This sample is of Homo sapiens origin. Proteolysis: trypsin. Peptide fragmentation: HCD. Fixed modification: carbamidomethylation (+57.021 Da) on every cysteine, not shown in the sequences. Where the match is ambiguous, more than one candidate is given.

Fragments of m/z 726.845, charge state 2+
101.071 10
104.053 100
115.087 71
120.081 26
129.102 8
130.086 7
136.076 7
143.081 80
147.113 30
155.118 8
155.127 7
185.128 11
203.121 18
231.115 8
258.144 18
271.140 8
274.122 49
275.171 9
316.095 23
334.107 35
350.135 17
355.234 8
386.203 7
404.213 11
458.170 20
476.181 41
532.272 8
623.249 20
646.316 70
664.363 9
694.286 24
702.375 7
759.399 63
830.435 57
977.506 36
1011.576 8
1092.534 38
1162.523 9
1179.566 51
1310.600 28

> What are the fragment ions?
- y1, 147.11
- y2, 275.17
- y3, 404.21
- y4, 532.27
- y5, 646.32
- y6, 759.40
- y7, 830.44
- y8, 977.51
- y9, 1092.53
- y10, 1179.57
- y11, 1310.60
- b1, 143.08
- b2, 274.12
- b4, 476.18
- b5, 623.25
- b6, 694.29
- y1-H2O, 129.10
- y1-NH3, 130.09
- y2-NH3, 258.14
- y3-H2O, 386.20
- b4-H2O, 458.17
- a1, 115.09
- int. AI, 185.13
- int. MSD-H2O, 316.10
- int. MSD, 334.11
- int. SDF, 350.14
- imm Q, 101.07
- imm M, 104.05
- imm F, 120.08

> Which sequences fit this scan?
[+43.0058]-VMSDFAINQEQK (99%)